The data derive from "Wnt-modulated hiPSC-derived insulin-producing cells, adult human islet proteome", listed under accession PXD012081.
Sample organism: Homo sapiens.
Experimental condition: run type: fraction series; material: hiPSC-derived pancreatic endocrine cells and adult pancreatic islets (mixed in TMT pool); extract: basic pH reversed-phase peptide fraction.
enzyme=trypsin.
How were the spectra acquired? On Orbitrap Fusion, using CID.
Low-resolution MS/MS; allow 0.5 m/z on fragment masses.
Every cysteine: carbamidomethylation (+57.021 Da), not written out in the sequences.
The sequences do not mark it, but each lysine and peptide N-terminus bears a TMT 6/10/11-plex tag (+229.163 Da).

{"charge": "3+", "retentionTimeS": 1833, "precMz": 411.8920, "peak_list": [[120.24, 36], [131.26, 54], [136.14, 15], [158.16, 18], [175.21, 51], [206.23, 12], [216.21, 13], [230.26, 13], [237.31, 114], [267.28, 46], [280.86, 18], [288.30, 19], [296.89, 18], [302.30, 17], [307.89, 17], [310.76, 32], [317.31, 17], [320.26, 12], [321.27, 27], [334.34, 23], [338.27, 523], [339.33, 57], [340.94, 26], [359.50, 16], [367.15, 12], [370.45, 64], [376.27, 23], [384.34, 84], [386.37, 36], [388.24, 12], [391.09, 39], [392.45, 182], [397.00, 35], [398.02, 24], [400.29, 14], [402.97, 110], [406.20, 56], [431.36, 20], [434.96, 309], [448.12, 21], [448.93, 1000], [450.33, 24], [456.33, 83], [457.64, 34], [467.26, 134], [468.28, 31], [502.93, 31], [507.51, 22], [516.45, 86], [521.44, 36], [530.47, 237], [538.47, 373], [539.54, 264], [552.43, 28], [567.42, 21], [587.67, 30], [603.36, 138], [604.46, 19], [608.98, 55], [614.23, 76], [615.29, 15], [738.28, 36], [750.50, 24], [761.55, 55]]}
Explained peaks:
120.24  immonium F
175.21  y1
237.31  b2++
310.76  b3++
321.27  y2-NH3
338.27  y2
384.34  b4++
448.93  b5++
456.33  b2-NH3
467.26  y3
468.28  y3 M+1
530.47  b6++
603.36  b3-NH3
604.46  b3-NH3 M+1
750.50  b4-NH3
761.55  y5
Best match: SRFFEYR
Conf.: near certain, 99%
Chemical formula: C55[13C]4H85N14[15N]O14 | Calculated monoisotopic mass: 1232.6505 Da | Precursor mass error: +3.0 ppm | Bonds covered: 5 of 6 | Organism: Homo sapiens | Neutral mass: 1232.654 Da | Residues whose order the peaks leave open: S1-R2